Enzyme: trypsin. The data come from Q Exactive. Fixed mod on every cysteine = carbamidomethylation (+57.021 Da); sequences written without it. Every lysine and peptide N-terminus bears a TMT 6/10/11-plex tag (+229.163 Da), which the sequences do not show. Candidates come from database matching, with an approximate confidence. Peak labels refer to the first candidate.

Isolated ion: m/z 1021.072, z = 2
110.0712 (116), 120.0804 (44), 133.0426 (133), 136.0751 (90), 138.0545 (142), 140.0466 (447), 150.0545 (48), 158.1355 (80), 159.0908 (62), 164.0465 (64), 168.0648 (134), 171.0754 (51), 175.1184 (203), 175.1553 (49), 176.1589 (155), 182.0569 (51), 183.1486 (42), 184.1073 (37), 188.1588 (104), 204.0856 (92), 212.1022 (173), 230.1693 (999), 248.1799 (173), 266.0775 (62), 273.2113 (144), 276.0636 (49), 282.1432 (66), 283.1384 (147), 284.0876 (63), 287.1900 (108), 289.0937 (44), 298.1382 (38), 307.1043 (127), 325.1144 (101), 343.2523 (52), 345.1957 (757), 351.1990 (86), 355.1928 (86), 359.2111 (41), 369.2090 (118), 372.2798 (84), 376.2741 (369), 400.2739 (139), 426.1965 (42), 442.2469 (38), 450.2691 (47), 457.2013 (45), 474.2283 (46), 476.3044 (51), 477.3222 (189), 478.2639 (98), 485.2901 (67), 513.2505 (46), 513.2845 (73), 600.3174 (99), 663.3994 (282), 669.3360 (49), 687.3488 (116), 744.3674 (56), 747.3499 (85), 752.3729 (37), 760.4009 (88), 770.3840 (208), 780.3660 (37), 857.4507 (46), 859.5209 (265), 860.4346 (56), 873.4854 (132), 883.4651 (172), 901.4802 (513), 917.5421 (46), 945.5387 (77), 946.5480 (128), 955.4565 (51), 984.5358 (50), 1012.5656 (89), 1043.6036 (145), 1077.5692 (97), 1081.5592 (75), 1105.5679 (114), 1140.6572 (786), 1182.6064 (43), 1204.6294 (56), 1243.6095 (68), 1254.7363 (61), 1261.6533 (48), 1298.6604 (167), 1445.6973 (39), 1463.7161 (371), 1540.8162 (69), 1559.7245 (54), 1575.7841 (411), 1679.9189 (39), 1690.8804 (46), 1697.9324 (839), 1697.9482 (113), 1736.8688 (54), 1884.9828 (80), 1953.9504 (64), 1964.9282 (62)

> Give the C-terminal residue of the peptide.
Lysine (K).

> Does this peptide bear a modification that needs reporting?
No.

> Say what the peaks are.
376.2741 [y1] | 477.3222 [y2] | 663.3994 [y3] | 859.5209 [y5] | 946.5480 [y6] | 1043.6036 [y7] | 1140.6572 [y8] | 345.1957 [b1] | 442.2469 [b2] | 513.2845 [b3] | 600.3174 [b4] | 687.3488 [b5] | 901.4802 [b7] | 1182.6064 [b10] | 1679.9189 [y14-NH3] | 669.3360 [b5-H2O] | 770.3840 [b6-H2O] | 883.4651 [b7-H2O] | 1077.5692 [b9-H2O] | 1261.6533 [b11-H2O] | 485.2901 [a3] | 873.4854 [a7] | 282.1432 [PPS internal] | 478.2639 [PPSPV internal] | 159.0908 [imm(W)] | 230.1693 [cleaved tag]

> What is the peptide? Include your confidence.
DPASSTLPPSPVWTK
Estimated confidence: firm, 99%
Could also be: none

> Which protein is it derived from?
MAM and LDL-receptor class A domain-containing protein (NEMVEDRAFT_v1g239043, A7RL31), residues 237 to 251.

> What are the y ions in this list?
y1, y2, y3, y5, y6, y7 and y8.